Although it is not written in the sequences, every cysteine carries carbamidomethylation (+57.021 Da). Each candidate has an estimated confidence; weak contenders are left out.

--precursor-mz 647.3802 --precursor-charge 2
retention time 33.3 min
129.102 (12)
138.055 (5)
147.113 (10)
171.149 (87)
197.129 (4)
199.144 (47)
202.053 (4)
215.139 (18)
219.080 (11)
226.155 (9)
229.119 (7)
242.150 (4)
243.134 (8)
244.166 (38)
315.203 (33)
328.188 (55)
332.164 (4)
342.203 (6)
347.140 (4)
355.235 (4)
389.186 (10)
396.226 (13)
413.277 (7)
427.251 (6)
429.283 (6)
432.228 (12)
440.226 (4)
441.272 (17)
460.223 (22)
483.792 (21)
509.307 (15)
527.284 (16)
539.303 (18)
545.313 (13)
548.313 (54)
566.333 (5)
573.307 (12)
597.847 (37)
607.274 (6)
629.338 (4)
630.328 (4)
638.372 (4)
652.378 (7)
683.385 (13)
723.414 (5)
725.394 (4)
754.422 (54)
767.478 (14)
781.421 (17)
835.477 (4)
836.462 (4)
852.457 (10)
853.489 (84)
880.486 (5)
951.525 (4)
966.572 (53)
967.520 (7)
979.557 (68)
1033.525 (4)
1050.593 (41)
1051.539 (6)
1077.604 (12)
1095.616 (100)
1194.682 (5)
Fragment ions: y1-18 (129.102); y1 (147.113); a2 (171.149); b2 (199.144); internal EI-28 (215.139); y2-18 (226.155); internal VE (229.119); internal EI (243.134); y2 (244.166); y3 (315.203); b3 (328.188); internal VEI (342.203); a4 (413.277); y8^2 (427.251); internal ARPD (440.226); b4 (441.272); y9^2 (483.792); y5 (527.284); y10-18^2 (539.303); y10^2 (548.313); y11^2 (597.847); precursor-18^2 (638.372); y6 (683.385); y7 (754.422); b7 (767.478); y8-18 (835.477); y8-17 (836.462); y8 (853.489); y9 (966.572); b9 (979.557); b10 (1050.593); y10-18 (1077.604); y10 (1095.616); y11 (1194.682)
Proposed peptide: VVEIVARPDAPK
Probability: 99%
Modified residues: none; Elemental formula: C58H100N16O17; Monoisotopic mass: 1292.7452 Da; Share of listed intensity explained: 81%; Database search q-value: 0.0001; Protein's organism: Pisum sativum; Order taken from the database: P8-D9

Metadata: The material is from Lathyrus oleraceus. Experimental condition: material: chloroplast membrane fraction; extract: sucrose gradient membrane fraction, in-gel tryptic digest. The peptides result from digestion with trypsin. The experiment used Orbitrap Eclipse as its mass spectrometer.